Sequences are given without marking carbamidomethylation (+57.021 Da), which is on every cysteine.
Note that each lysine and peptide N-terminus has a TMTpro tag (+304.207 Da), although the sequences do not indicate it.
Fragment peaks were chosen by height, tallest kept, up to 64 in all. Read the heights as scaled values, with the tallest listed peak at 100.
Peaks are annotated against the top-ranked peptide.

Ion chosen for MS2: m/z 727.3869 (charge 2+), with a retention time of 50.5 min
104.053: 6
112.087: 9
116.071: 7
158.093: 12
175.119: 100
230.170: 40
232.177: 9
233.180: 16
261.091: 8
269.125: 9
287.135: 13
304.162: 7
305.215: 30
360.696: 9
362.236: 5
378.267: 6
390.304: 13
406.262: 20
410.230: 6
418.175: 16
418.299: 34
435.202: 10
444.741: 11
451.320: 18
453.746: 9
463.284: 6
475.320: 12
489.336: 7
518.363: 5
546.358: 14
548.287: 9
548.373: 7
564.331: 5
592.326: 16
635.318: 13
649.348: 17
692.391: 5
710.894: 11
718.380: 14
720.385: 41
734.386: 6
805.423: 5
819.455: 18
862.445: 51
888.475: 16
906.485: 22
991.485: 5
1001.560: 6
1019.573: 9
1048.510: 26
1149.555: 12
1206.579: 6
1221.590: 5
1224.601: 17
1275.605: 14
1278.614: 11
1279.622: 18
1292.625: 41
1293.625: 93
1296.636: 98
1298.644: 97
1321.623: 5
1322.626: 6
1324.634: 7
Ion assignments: 175.119 y1 +R, 304.162 y2 +E, 435.202 y3 +M, 548.287 y4 +L, 635.318 y5 +S, 734.386 y6 +V, 805.423 y7 +A, 862.445 y8 +G, 991.485 y9 +E, 1048.510 y10 +G, 406.262 b1 +T, 463.284 b2 +G, 592.326 b3 +E, 649.348 b4 +G, 720.385 b5 +A, 819.455 b6 +V, 906.485 b7 +S, 1019.573 b8 +L, 158.093 y1-NH3, 287.135 y2-NH3, 418.175 y3-NH3, 888.475 b7-H2O, 1001.560 b8-H2O, 378.267 a1, 564.331 a3, 692.391 a5, 718.380 precursor-H2O++, 104.053 immonium M, 112.087 immonium R-NH3, 305.215 tag ion
Leading candidate: TGEGAVSLMER
How sure: 0.99
PTMs: only the fixed ones; Monoisotopic mass: 1452.7567 Da; Share of listed intensity explained: 43%; Bond coverage: 10 of 10; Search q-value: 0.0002; Protein match: Anaphase-promoting complex subunit 5 (ANAPC5, Q9UJX4); Location: 47-57; Taxon: Homo sapiens; Neutral mass: 1452.759 Da

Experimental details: Sample details: organism: Homo sapiens; influenza A virus; strain: A549; material: cells; fraction: F13. Peptides were generated by digestion with trypsin. Dissociation method: HCD.